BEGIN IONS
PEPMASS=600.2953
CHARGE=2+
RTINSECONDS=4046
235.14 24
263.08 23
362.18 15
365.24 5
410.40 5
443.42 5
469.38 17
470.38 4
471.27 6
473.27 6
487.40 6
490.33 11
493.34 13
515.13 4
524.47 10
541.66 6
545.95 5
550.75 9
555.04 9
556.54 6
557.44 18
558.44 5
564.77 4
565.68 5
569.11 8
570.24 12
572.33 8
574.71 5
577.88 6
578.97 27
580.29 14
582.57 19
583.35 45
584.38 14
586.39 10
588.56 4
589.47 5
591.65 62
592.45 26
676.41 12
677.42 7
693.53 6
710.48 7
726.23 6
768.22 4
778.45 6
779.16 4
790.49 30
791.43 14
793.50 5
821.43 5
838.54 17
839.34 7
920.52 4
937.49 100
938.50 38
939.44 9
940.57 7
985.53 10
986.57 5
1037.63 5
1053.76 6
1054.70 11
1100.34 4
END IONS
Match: VYFNWQTNK
Assignment confidence: firm
Runners-up: none
Modified residues: none; Elemental formula: C57H78N14O15; Precursor mass error: -0.9 ppm; Explained intensity: 51%; Protein: Nitrate reductase beta chain (narH, P42176); Location: 229-237; Species: Bacillus subtilis; Measured neutral mass: 1198.576 Da
Explained peaks:
* 235.14 = a2
* 263.08 = b2
* 362.18 = y3
* 410.40 = b3
* 469.38 = y7 2+
* 473.27 = y4-NH3
* 490.33 = y4
* 524.47 = b4
* 550.75 = y8 2+
* 591.65 = precursor-H2O 2+
* 676.41 = y5
* 677.42 = y5 isotope
* 710.48 = b5
* 790.49 = y6
* 791.43 = y6 isotope
* 821.43 = b6-NH3
* 838.54 = b6
* 920.52 = y7-NH3
* 937.49 = y7
* 938.50 = y7 isotope

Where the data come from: The sample analysed here came from Bacillus subtilis subsp. subtilis str. 168. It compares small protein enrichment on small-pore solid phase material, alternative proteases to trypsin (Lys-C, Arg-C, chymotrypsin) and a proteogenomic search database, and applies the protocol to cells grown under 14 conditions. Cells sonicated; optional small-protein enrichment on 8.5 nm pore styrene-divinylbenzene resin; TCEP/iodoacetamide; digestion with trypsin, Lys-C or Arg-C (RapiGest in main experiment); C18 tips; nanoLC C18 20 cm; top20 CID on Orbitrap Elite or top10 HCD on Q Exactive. Sample conditions: strain: 168 trp+; material: cells; extract: Lys-C digest; method: LTQ Orbitrap Elite, CID. Protease for the digest: trypsin. Fragmented by CID. Fragment m/z values are accurate only to about 0.5.